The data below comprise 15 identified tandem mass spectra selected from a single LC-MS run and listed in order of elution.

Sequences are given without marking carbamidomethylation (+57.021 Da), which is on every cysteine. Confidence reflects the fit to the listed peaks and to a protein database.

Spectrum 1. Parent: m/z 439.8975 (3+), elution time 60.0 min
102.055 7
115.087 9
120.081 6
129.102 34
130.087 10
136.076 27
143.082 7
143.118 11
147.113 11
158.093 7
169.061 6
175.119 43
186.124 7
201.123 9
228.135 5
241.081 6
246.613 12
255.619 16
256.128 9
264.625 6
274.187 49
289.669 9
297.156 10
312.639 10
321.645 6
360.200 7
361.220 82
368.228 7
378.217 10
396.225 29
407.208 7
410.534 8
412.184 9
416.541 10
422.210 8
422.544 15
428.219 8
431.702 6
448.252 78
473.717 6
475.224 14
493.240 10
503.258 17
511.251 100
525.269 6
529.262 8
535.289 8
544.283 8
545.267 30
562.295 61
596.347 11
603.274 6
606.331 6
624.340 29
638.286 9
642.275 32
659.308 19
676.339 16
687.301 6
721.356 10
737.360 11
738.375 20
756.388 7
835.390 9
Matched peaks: a1 (102.055) | y1-NH3 (158.093) | b2-H2O (169.061) | y1 (175.119) | int(GK) (186.124) | int(LN) (228.135) | b5-H2O²⁺ (256.128) | y2 (274.187) | b3-H2O (297.156) | y3 (361.220) | b4-H2O (396.225) | y4 (448.252) | b5-H2O (511.251) | b5 (529.262) | y5-H2O (544.283) | y5-NH3 (545.267) | y5 (562.295) | b6-H2O (624.340) | y6-NH3 (659.308) | y6 (676.339) | b7-H2O (738.375) | b7 (756.388)
Best match: EGKVDLNNSSVR
Posterior probability: 0.99
Bond coverage: 7 of 11

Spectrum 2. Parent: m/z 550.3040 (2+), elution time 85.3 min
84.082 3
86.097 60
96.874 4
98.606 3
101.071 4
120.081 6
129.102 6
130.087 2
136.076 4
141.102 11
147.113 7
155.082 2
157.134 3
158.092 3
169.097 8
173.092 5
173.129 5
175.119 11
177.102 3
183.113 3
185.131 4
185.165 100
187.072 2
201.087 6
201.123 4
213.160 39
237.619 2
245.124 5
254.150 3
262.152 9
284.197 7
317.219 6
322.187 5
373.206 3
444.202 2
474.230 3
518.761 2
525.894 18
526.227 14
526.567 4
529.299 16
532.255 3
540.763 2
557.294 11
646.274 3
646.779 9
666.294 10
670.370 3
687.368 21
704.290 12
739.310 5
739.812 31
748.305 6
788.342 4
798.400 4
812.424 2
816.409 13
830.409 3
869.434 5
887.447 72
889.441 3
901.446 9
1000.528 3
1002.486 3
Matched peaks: imm(K-NH3) (84.082) | imm(L/I) (86.097) | y1-H2O (129.102) | y1-NH3 (130.087) | y1 (147.113) | int(AE-CO) (173.092) | a2 (185.165) | int(EG) (187.072) | int(AE) (201.087) | b2 (213.160) | b3 (284.197) | y3 (317.219) | y5 (529.299) | y7 (687.368) | y8-H2O (798.400) | y8 (816.409) | y9-H2O (869.434) | y9 (887.447) | y10 (1000.528)
Best match: VIAEGTPDGLK
Posterior probability: 0.99
Bond coverage: 7 of 10
Looks chimeric with: VTACIPSPEK (2+), giving b2 (201.123) | y3 (373.206) | y5 (557.294) | y7 (830.409) | y8 (901.446)

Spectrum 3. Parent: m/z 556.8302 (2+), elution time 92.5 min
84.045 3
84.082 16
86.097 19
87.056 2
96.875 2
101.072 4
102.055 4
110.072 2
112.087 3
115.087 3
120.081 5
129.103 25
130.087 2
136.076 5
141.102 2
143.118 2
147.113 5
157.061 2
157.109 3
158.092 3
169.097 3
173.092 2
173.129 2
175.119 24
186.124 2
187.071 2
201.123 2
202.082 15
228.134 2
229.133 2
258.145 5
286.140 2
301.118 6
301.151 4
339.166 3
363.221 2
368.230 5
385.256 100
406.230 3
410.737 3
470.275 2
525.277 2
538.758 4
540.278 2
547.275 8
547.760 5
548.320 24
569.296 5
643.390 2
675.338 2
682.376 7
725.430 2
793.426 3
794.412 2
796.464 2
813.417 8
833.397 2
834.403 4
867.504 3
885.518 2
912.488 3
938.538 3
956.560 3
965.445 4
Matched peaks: imm(E-H2O) (84.045) | imm(L/I) (86.097) | imm(E) (102.055) | imm(R-NH3) (112.087) | y1-H2O (157.109) | y1-NH3 (158.092) | y1 (175.119) | y2-NH3 (229.133) | b7²⁺ (363.221) | b4 (470.275) | precursor-NH3²⁺ (548.320) | y7 (643.390) | b7 (725.430) | b8 (796.464) | b9 (867.504) | y9 (885.518) | b10 (938.538) | y10 (956.560)
Best match: RALEALAAAAR
Posterior probability: 0.99
Bond coverage: 7 of 10

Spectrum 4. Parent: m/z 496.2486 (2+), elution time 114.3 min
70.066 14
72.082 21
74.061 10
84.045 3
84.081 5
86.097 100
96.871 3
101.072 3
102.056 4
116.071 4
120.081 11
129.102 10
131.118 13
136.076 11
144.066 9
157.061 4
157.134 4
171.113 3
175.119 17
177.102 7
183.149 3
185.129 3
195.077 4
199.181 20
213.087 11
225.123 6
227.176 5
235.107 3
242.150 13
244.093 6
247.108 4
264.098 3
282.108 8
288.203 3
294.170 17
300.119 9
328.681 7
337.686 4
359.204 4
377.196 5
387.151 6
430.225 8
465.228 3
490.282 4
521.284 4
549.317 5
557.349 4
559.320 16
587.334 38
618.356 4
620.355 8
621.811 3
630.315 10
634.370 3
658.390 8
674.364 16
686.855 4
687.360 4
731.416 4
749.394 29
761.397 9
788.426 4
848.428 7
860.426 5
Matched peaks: imm(P) (70.066) | imm(T) (74.061) | imm(L/I) (86.097) | a1 (116.071) | b1 (144.066) | int(LA-CO) (157.134) | y1 (175.119) | int(LA) (185.129) | b2-H2O (213.087) | y5²⁺ (294.170) | b3-H2O (300.119) | y6-H2O²⁺ (328.681) | y6²⁺ (337.686) | y3 (377.196) | b4-H2O (387.151) | y4 (490.282) | y5 (587.334) | y6 (674.364) | y7 (761.397) | y8 (848.428)
Best match: [+42.0106]-TSSSPLAMR
Posterior probability: 0.99
Bond coverage: 7 of 8

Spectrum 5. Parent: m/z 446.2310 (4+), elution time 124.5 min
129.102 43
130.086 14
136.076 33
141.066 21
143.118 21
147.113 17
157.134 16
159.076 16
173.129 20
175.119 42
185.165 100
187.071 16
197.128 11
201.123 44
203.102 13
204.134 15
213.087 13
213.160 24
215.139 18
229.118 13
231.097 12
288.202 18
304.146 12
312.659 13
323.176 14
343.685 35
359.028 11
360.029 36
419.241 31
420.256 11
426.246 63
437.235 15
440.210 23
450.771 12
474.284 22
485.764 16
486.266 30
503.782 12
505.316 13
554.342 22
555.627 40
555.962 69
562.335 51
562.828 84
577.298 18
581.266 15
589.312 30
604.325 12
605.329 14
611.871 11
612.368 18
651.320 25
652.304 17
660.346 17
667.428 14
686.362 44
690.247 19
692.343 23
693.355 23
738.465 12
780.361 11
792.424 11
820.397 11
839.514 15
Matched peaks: a2 (159.076) | y1 (175.119) | b2 (187.071) | y3 (419.241) | y8²⁺ (503.782) | y9²⁺ (577.298) | y11-CH4SO²⁺ (660.346) | y11²⁺ (692.343) | y5 (693.355) | y6 (792.424)
Best match: ADLVTEM[+15.9949]TLVHHPFR
Posterior probability: 0.90
Bond coverage: 8 of 14

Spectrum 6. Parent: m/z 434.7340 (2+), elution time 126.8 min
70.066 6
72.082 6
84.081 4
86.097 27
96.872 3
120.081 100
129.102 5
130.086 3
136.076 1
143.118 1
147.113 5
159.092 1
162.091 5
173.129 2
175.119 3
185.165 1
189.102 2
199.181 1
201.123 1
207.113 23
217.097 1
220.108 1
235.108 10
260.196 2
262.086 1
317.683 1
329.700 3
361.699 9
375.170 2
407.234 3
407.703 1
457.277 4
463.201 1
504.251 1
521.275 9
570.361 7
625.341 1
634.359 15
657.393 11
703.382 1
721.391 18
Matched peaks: imm(K-NH3) (84.081) | imm(L/I) (86.097) | imm(F) (120.081) | y1-H2O (129.102) | y1-NH3 (130.086) | y1 (147.113) | int(SL-CO) (173.129) | int(SL) (201.123) | a2 (207.113) | b2-H2O (217.097) | b2 (235.108) | y2 (260.196) | int(NM[+15.9949]) (262.086) | y5²⁺ (317.683) | int(LNM[+15.9949]) (375.170) | y3 (407.234) | y4-CH4SO (457.277) | y4-NH3 (504.251) | y4 (521.275) | y5-CH4SO (570.361) | y5 (634.359) | y6-CH4SO (657.393) | y6-H2O (703.382) | y6 (721.391)
Best match: FSLNM[+15.9949]LK
Posterior probability: 0.99
Bond coverage: 6 of 6

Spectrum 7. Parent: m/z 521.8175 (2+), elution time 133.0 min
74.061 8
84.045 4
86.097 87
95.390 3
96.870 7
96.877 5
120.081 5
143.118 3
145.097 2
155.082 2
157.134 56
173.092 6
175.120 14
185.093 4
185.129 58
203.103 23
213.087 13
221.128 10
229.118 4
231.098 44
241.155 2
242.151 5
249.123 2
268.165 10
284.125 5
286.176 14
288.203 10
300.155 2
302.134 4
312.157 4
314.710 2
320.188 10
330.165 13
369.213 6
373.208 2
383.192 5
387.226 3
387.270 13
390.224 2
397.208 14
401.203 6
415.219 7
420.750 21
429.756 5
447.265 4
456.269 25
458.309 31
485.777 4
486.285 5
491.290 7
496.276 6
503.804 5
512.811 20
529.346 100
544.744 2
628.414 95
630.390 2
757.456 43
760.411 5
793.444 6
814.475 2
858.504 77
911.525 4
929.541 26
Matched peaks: imm(T) (74.061) | imm(E-H2O) (84.045) | imm(L/I) (86.097) | int(AT-CO) (145.097) | int(AT-H2O) (155.082) | a2 (157.134) | int(AT) (173.092) | y1 (175.120) | b2 (185.129) | int(TE-CO) (203.103) | int(TE-H2O) (213.087) | int(EV) (229.118) | int(TE) (231.098) | int(VAA) (242.151) | b3-H2O (268.165) | int(ATE-H2O) (284.125) | b3 (286.176) | y2 (288.203) | int(EVA) (300.155) | int(ATE) (302.134) | int(TEV-H2O) (312.157) | y6²⁺ (314.710) | int(TEV) (330.165) | a4 (387.226) | y3 (387.270) | b4-H2O (397.208) | int(ATEV) (401.203) | b4 (415.219) | y8-H2O²⁺ (420.750) | y8²⁺ (429.756) | y9-H2O²⁺ (456.269) | y4 (458.309) | b5-H2O (496.276) | precursor-H2O²⁺ (512.811) | y5 (529.346) | y6 (628.414) | y7 (757.456) | y8 (858.504) | y9-H2O (911.525) | y9 (929.541)
Best match: LATEVAAVLR
Posterior probability: 0.99
Bond coverage: 9 of 9

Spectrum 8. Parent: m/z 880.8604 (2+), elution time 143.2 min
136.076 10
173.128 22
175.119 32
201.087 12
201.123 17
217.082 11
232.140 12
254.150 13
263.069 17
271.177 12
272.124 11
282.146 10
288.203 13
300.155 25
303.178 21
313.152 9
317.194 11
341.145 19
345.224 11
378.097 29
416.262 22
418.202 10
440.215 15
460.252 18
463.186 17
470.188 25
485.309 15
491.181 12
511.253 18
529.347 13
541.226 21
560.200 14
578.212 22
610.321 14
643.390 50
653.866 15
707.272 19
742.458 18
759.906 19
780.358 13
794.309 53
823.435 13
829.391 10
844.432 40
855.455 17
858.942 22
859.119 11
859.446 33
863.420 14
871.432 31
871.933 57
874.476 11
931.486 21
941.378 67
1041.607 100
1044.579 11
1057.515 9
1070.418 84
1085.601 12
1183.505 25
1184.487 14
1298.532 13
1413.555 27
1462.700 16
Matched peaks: a2 (173.128) | y1 (175.119) | b2 (201.123) | y2 (232.140) | y3 (303.178) | int(M[+15.9949]DD) (378.097) | y4 (418.202) | b4 (463.186) | int(LM[+15.9949]DD) (491.181) | b5-H2O (560.200) | b5 (578.212) | y6 (707.272) | y7 (794.309) | y8 (941.378) | y9 (1070.418) | y10 (1183.505) | y11 (1298.532) | y12 (1413.555)
Best match: SLM[+15.9949]DDIEFSCEDAGR
Posterior probability: 0.99
Bond coverage: 12 of 14

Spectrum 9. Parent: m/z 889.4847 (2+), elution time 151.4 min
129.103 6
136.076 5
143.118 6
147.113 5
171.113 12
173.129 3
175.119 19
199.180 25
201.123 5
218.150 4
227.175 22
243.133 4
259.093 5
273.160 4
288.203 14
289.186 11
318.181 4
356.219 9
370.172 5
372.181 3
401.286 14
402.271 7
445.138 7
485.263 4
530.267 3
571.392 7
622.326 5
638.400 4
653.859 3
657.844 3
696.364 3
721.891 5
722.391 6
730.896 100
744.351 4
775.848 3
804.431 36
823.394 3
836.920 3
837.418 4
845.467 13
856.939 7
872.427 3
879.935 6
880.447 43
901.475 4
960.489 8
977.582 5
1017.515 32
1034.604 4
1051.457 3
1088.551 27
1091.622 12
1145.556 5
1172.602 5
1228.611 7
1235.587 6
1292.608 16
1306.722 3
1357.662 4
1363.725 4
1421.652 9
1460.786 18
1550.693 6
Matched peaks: y1-H2O (129.103) | a2 (143.118) | y1 (147.113) | b2 (171.113) | y2-NH3 (201.123) | y2 (218.150) | int(LE) (243.133) | y3 (289.186) | b3 (318.181) | int(PGSQ) (370.172) | y4 (402.271) | y6 (638.400) | y13²⁺ (653.859) | y15-H2O²⁺ (721.891) | y15-NH3²⁺ (722.391) | y15²⁺ (730.896) | y16²⁺ (804.431) | y9 (977.582) | y10 (1034.604) | y11 (1091.622) | y13 (1306.722) | y14 (1363.725) | y15 (1460.786)
Best match: AVFPGSQGGPLEHVIAAK
Posterior probability: 0.99
Bond coverage: 12 of 17
Looks chimeric with: LLEEGM[+15.9949]AGDNCGLLLR (2+), giving y1 (175.119) | b2 (227.175) | y2 (288.203) | b3 (356.219) | y3 (401.286) | b4 (485.263) | y5 (571.392) | y7 (845.467) | y8 (960.489) | y9 (1017.515) | y10 (1088.551) | y11 (1235.587) | y12 (1292.608) | y13 (1421.652) | y14 (1550.693)

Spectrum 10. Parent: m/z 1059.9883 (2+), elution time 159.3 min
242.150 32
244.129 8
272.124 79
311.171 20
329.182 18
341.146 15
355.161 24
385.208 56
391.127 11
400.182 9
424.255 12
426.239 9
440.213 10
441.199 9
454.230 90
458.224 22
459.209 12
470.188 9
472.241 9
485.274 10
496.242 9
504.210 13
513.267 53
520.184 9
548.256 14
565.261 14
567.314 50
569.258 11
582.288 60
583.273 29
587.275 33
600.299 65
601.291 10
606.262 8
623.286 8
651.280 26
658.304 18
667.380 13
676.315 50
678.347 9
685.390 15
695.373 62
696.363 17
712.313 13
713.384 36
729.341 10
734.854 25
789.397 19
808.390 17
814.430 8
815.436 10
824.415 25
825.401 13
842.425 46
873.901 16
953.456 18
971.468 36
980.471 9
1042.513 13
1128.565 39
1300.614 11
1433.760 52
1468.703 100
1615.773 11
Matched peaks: b4 (391.127) | b5-CH4SO (440.213) | b5 (504.210) | a6 (623.286) | b6 (651.280) | y15²⁺ (734.854) | y16²⁺ (808.390) | y8 (815.436) | y11 (1128.565) | y13 (1300.614) | y15 (1468.703) | y16 (1615.773)
Best match: GM[+15.9949]ADLFPAGDPTDADQALAAR
Posterior probability: 0.90
Bond coverage: 6 of 20

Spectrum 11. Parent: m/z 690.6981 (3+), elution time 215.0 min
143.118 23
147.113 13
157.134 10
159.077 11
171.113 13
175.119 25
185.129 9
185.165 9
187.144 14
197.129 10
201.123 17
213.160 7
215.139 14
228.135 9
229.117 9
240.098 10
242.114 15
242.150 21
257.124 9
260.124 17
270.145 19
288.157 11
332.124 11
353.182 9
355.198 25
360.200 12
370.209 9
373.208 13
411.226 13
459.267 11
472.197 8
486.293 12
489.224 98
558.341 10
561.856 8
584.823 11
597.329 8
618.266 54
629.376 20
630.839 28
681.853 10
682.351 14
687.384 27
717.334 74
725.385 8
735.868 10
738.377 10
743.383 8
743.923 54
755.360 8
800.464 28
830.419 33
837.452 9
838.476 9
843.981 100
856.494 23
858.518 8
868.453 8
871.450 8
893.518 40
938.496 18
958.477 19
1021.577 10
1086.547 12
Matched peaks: b2 (159.077) | y1 (175.119) | b3-H2O (242.114) | b3 (260.124) | b4-H2O (355.198) | int(QLQ) (370.209) | b4 (373.208) | y4-NH3 (472.197) | b5 (486.293) | y4 (489.224) | b6-H2O (597.329) | y5 (618.266) | y6 (717.334) | b7-H2O (725.385) | y7 (830.419) | y8 (958.477) | y9 (1086.547)
Best match: SATLLEQLQQQLVEPGCR
Posterior probability: 0.90
Bond coverage: 11 of 17

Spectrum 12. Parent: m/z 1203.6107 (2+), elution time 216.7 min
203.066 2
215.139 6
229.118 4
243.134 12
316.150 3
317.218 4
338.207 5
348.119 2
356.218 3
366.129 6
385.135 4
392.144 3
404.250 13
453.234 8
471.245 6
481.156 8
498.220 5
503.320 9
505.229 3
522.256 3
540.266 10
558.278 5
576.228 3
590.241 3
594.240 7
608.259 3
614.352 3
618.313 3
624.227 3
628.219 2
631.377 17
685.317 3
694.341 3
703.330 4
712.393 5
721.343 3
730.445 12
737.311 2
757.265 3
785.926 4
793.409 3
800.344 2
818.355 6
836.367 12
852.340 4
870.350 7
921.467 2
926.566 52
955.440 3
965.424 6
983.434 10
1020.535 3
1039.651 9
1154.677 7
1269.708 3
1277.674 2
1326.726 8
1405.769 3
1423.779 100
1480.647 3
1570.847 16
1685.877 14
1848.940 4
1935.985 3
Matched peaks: int(DS) (203.066) | a2 (215.139) | int(LD) (229.118) | b2 (243.134) | int(LDS) (316.150) | y3 (317.218) | b3-H2O (338.207) | int(DSY-H2O) (348.119) | b3 (356.218) | int(DSY) (366.129) | int(PGDD) (385.135) | y4 (404.250) | b4-H2O (453.234) | b4 (471.245) | int(DSYD) (481.156) | int(PGDDI) (498.220) | y5 (503.320) | b5-H2O (540.266) | b5 (558.278) | y6-NH3 (614.352) | y6 (631.377) | b6-H2O (703.330) | y14²⁺ (712.393) | b6 (721.343) | y7 (730.445) | y15²⁺ (785.926) | b7-H2O (818.355) | b7 (836.367) | y9 (926.566) | a8 (955.440) | b8-H2O (965.424) | b8 (983.434) | y10 (1039.651) | y11 (1154.677) | y12 (1269.708) | y13 (1326.726) | y14-H2O (1405.769) | y14 (1423.779) | b13 (1480.647) | y15 (1570.847) | y16 (1685.877) | y17 (1848.940) | y18 (1935.985)
Best match: ELLDSYDFPGDDIPVVQVSGLK
Posterior probability: 0.99
Bond coverage: 17 of 21

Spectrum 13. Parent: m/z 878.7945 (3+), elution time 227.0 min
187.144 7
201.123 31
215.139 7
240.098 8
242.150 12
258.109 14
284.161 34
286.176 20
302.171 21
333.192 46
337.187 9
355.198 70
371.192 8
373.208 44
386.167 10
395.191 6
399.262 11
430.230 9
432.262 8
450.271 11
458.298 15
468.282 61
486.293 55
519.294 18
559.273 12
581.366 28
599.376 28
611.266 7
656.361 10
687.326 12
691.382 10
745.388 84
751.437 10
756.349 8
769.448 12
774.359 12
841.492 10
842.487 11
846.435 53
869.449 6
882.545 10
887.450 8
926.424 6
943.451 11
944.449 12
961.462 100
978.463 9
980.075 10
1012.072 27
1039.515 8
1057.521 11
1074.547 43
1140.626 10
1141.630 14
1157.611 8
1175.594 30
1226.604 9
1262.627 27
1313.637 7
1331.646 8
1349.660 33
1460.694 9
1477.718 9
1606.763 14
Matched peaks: int(IT-CO) (187.144) | b2 (201.123) | int(IT) (215.139) | int(QE-H2O) (240.098) | int(LQ) (242.150) | int(QE) (258.109) | b3-H2O (284.161) | int(ITA) (286.176) | b3 (302.171) | y2 (333.192) | b4-H2O (355.198) | int(LQE) (371.192) | b4 (373.208) | int(QEQ) (386.167) | int(ITAL) (399.262) | int(STLQ) (430.230) | y3 (432.262) | a5 (458.298) | b5-H2O (468.282) | b5 (486.293) | y4 (519.294) | b6-H2O (581.366) | b6 (599.376) | y6 (745.388) | b8-H2O (769.448) | y7 (846.435) | y8-H2O (943.451) | y8-H2O isotope (944.449) | y8 (961.462) | y9-NH3 (1057.521) | y9 (1074.547) | y10 (1175.594) | y11 (1262.627) | y12-H2O (1331.646) | y12 (1349.660) | y13-NH3 (1460.694) | y13 (1477.718) | y14 (1606.763)
Best match: SITALISTLQEQSSTLDTPESVWK
Posterior probability: 0.90
Bond coverage: 17 of 23

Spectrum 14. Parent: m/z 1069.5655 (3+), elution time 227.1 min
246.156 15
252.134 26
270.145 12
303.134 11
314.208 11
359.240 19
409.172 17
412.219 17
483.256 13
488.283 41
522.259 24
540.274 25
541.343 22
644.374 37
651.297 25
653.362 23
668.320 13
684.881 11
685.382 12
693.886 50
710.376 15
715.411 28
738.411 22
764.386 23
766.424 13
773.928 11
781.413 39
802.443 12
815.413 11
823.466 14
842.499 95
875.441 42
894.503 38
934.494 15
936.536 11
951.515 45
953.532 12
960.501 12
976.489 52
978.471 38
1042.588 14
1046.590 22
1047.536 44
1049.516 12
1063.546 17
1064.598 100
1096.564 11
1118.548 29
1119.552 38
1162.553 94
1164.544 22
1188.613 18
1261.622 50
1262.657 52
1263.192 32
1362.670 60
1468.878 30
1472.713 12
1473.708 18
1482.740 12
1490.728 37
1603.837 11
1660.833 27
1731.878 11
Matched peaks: y2 (246.156) | int(PAT-H2O) (252.134) | int(PAT) (270.145) | y3 (359.240) | b4-NH3 (409.172) | int(PATAA) (412.219) | int(PATAAA) (483.256) | y4 (488.283) | b5-NH3 (522.259) | y6 (644.374) | b6-NH3 (651.297) | b6 (668.320) | y7 (715.411) | b7-NH3 (764.386) | b7 (781.413) | y8 (875.441) | b9-NH3 (934.494) | b9 (951.515) | y9 (976.489) | b10-H2O (1046.590) | b10 (1064.598) | y11 (1162.553) | y12 (1261.622) | y13 (1362.670) | y14-H2O (1472.713) | y14-NH3 (1473.708) | y14 (1490.728) | precursor²⁺ (1603.837) | y16 (1660.833) | y17 (1731.878)
Best match: QPEALELIGLPATAAAGLQTVDATCAGVELAR
Posterior probability: 0.99
Bond coverage: 17 of 31

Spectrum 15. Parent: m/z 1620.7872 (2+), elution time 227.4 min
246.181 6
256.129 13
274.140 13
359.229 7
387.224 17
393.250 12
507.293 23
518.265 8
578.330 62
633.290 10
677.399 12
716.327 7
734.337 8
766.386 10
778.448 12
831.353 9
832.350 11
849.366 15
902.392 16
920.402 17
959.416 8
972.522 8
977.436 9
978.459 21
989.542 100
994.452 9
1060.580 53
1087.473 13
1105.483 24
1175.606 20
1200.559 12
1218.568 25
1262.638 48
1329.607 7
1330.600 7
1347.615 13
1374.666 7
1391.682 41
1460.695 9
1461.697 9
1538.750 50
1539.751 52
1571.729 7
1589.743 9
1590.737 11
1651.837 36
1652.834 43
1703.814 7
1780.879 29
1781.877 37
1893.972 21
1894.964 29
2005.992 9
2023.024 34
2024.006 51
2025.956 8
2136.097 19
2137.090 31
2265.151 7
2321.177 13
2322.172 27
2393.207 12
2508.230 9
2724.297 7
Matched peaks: y2 (246.181) | b3-H2O (256.129) | b3 (274.140) | a4 (359.229) | b4 (387.224) | y3 (393.250) | y4 (507.293) | b5 (518.265) | y5 (578.330) | b6 (633.290) | y6 (677.399) | b7-H2O (716.327) | b7 (734.337) | y7 (778.448) | b8-H2O (831.353) | b8 (849.366) | b9-H2O (902.392) | b9 (920.402) | b10-H2O (959.416) | y9-NH3 (972.522) | y9 (989.542) | y10 (1060.580) | b11-H2O (1087.473) | b11 (1105.483) | y11 (1175.606) | b12-H2O (1200.559) | b12 (1218.568) | y12 (1262.638) | b13-H2O (1329.607) | b13-H2O isotope (1330.600) | b13 (1347.615) | y13-NH3 (1374.666) | y13 (1391.682) | b14 (1460.695) | b14 isotope (1461.697) | y14 (1538.750) | y14 isotope (1539.751) | b15-H2O (1571.729) | b15 (1589.743) | b15 isotope (1590.737) | y15 (1651.837) | y15 isotope (1652.834) | y16 (1780.879) | y16 isotope (1781.877) | y17 (1893.972) | y17 isotope (1894.964) | y18-NH3 (2005.992) | y19 (2136.097) | y19 isotope (2137.090) | y21 (2321.177) | y21 isotope (2322.172)
Best match: TTALMDTDAGQIELELFESDAPNTVANFVK
Posterior probability: 0.99
Bond coverage: 24 of 29

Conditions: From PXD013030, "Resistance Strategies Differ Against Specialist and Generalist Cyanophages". Sample conditions: organism: Synechococcus; treatment: cyanophage infection. Proteolytic enzyme: trypsin. These are HCD spectra acquired on Q Exactive.